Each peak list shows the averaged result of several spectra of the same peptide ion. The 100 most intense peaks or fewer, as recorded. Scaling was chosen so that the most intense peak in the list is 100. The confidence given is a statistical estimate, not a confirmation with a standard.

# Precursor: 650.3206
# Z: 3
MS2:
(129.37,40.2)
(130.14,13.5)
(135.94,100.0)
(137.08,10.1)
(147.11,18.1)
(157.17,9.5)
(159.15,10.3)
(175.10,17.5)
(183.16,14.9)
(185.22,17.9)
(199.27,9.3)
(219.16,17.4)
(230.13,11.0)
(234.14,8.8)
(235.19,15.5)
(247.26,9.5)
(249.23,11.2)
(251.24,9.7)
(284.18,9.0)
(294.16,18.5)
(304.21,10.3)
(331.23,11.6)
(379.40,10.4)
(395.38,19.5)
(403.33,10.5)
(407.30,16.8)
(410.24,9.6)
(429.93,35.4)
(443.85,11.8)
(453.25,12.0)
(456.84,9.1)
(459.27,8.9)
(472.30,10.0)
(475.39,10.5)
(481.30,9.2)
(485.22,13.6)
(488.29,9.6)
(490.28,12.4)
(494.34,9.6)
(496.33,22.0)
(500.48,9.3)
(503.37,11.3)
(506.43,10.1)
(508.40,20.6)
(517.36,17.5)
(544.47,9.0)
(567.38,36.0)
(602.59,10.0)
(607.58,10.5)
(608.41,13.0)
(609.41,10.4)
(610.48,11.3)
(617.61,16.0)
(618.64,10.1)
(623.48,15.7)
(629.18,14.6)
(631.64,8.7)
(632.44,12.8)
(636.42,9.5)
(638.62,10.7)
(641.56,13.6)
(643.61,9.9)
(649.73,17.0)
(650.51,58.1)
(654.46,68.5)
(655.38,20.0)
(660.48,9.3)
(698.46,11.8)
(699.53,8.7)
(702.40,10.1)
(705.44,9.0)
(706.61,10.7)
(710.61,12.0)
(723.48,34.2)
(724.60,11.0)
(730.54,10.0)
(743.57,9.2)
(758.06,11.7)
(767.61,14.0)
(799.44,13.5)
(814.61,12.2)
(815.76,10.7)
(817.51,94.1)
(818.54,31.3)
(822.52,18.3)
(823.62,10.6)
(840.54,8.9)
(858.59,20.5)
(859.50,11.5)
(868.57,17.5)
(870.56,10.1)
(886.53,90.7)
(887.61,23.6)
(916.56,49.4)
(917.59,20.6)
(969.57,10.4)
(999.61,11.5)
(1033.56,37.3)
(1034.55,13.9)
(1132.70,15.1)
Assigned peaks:
147.11,y1
157.17,b2
395.38,y3
407.30,b4
443.85,b9 2+
496.33,y4
508.40,b5
517.36,b10 2+
567.38,y5
636.42,y6-H2O
654.46,y6
655.38,y6 isotope
705.44,b8-H2O
723.48,b8
724.60,b8 isotope
799.44,y7-H2O
817.51,y7
818.54,y7 isotope
840.54,y15 2+
886.53,b9
887.61,b9 isotope
916.56,y8
917.59,y8 isotope
1033.56,b10
1034.55,b10 isotope
1132.70,b11
Ranked matches:
  GVLHTTGGYM[Oxidation]VYSATTFK: firm, 99%
Modified residues: oxidation on M10; Bond coverage: 13 of 17

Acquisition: Organism: Zea mays. How were the ions fragmented? By HCD. Fragment tolerance: 0.5 m/z.